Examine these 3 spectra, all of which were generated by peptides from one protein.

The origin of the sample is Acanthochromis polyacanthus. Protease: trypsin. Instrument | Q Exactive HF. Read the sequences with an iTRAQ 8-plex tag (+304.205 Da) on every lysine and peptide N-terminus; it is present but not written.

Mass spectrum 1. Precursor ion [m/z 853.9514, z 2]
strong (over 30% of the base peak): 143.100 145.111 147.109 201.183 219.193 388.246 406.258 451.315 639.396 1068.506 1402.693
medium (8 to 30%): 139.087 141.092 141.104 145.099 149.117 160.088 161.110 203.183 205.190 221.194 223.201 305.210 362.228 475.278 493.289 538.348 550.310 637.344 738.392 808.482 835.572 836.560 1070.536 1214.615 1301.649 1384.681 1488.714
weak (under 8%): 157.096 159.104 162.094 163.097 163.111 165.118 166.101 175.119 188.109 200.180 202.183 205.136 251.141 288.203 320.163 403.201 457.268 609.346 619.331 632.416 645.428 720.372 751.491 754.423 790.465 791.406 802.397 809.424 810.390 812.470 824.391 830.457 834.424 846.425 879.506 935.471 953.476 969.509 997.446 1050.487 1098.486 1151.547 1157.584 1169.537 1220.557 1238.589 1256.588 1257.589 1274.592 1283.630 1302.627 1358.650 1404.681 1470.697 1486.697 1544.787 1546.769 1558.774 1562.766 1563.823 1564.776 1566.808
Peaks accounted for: y1 +K (451.315); y2 +S (538.348); y3 +T (639.396); y4 +D (754.423); y6 +NT (969.509); y8 +ST (1157.584); y9 +G (1214.615); y10 +S (1301.649); b1 +T (406.258); b2 +S (493.289); b3 +G (550.310); b4 +S (637.344); b5 +T (738.392); b7 +NT (953.476); b8 +D (1068.506); b9 +T (1169.537); b10 +S (1256.588); y10-H2O (1283.630); b2-H2O (475.278); b4-H2O (619.331); b5-H2O (720.372); b6-H2O (834.424); b7-H2O (935.471); b8-H2O (1050.487); b9-H2O (1151.547); b10-H2O (1238.589); a4 (609.346); whole tag (305.210); b10 M+1 (1257.589)
Likeliest peptide: TSGSTNTDTSK [99%]

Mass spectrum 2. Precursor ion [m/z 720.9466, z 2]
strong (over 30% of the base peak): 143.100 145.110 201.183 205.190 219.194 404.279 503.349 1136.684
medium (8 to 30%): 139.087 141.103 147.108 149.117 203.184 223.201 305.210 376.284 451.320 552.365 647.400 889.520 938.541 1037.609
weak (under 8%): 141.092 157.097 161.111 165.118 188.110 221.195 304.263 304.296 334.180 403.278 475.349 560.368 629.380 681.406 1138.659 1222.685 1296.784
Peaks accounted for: y1 +K (451.320); y2 +T (552.365); y3 +E (681.406); y6 +GSL (938.541); y7 +V (1037.609); b1 +V (404.279); b2 +V (503.349); b3 +G (560.368); b4 +S (647.400); b6 +LE (889.520); a1 (376.284); a2 (475.349); whole tag (305.210)
Likeliest peptide: VVGSLETK [99%]

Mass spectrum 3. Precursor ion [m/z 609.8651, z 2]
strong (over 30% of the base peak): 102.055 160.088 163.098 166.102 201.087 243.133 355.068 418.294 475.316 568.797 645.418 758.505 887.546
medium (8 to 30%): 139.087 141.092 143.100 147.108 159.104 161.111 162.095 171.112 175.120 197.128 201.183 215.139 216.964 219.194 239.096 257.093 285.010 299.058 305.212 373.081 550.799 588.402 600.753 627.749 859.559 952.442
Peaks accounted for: b1 +L (418.294); b2 +G (475.316); b3 +L (588.402); b4 +G (645.418); b5 +L (758.505); b6 +E (887.546); y2-H2O (201.087); imm. E (102.055); whole tag (305.212)
Likeliest peptide: LGLGLELEA [99%]

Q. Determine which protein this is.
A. Non-selective voltage-gated ion channel VDAC2 (A0A3Q1EJC2).

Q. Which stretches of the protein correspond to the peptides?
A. TSGSTNTDTSK (43-53), VVGSLETK (54-61), LGLGLELEA (275-283).

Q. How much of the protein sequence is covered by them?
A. 28 of 283 residues, which is 10%.